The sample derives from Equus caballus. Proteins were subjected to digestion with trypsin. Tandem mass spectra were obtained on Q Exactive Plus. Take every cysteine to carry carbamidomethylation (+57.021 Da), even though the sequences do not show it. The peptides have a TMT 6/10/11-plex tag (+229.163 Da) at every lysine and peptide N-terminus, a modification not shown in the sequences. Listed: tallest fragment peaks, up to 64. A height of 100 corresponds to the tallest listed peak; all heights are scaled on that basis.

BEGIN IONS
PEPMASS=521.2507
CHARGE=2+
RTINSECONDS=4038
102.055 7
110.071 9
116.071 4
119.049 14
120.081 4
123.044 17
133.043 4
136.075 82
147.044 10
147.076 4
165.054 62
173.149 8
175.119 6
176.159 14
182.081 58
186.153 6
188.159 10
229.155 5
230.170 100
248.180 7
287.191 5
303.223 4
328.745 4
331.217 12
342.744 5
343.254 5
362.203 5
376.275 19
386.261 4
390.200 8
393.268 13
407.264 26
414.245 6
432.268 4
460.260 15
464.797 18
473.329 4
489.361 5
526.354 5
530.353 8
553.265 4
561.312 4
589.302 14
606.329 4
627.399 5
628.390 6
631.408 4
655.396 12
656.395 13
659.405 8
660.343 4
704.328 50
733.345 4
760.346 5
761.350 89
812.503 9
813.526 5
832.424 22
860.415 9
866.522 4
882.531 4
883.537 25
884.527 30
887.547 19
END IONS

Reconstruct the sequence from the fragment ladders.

The precursor at m/z 521.2507, charge 2+, has a neutral mass of 1040.487 Da.

In the b series, reading runs from the N-terminus and begins at a proton (1.007):
b1 331.217: +330.210 = T with the terminal +229.16
b2 460.260: +129.043 = E
b3 589.302: +129.042 = E
b4 704.328: +115.026 = D
b5 761.350: +57.022 = G
b6 860.415: +99.065 = V
The last b ion falls 163.07 short of MH+ minus water, which corresponds to Y

Result: TEEDGVY, 1040.487 Da (calculated).

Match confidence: very high
Annotation: 182.081 y1+ | 331.217 b1+ | 460.260 b2+ | 589.302 b3+ | 704.328 b4+ | 761.350 b5+ | 860.415 b6+ | 303.223 a1+ | 432.268 a2+ | 561.312 a3+ | 832.424 a6+ | 102.055 imm. E | 136.075 imm. Y | 230.170 tag ion